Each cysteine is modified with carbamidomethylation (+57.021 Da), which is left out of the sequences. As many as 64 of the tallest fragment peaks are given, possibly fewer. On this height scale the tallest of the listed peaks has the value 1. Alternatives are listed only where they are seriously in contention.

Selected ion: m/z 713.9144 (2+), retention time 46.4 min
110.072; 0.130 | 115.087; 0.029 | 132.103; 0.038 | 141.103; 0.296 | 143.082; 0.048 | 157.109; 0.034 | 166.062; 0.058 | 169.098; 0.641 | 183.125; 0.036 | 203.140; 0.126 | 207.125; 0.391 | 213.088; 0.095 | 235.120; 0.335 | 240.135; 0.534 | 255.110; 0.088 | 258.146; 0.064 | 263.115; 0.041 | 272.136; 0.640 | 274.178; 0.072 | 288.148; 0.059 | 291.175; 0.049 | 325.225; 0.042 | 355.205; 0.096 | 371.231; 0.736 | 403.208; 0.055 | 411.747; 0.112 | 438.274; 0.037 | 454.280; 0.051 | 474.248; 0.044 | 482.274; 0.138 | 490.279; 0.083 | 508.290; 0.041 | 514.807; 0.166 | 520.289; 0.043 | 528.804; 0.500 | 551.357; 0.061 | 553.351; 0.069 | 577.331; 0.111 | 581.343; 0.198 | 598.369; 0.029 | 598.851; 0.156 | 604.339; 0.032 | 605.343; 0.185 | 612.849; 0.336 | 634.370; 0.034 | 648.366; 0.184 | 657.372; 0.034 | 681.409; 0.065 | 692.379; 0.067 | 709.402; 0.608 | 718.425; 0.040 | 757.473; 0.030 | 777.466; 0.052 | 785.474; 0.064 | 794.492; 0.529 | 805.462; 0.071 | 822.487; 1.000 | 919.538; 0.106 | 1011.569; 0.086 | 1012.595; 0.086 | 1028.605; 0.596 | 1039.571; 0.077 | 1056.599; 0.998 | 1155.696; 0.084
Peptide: RDPLVQLPHPAAL
Est. probability: 99%
Modifications: none; Calculated monoisotopic mass: 1425.8092 Da; Error: +3.5 ppm; Bonds covered: 10 of 12; From protein: TBC1 domain family member 25 (TBC1D25, Q3MII6); Location: 521-533; Protein's organism: Homo sapiens; Measured neutral mass: 1425.814 Da
Labelled peaks:
- 822.487: b7
- 1056.599: b9
- 371.231: y4
- 169.098: internal PA
- 272.136: b2
- 709.402: b6
- 1028.605: a9
- 240.135: internal PAA
- 794.492: a7
- 528.804: b9 2+
- 207.125: internal PH-CO
- 612.849: b11 2+
- 235.120: internal PH
- 141.103: internal PA-CO
- 581.343: b5
- 605.343: y6
- 648.366: b12 2+
- 482.274: b4
- 110.072: imm(H)
- 203.140: y2
- 411.747: b7 2+
- 577.331: b10 2+
- 919.538: b8
- 355.205: b6 2+
- 213.088: internal DP
- 255.110: b2-NH3
- 1155.696: y11
- 1039.571: b9-NH3
- 274.178: y3
- 805.462: b7-NH3
- 553.351: a5
- 692.379: b6-NH3
- 681.409: a6
- 551.357: internal PLVQL
- 403.208: internal PHPA
- 454.280: a4
- 143.082: internal AA
- 474.248: internal PHPAA
- 520.289: b9-NH3 2+
- 508.290: y5
- 718.425: y7
- 132.103: y1
- 438.274: internal PLVQ
- 604.339: b11-NH3 2+
- 115.087: internal AA-CO

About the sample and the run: Origin (species): Homo sapiens. Fragmentation technique: HCD.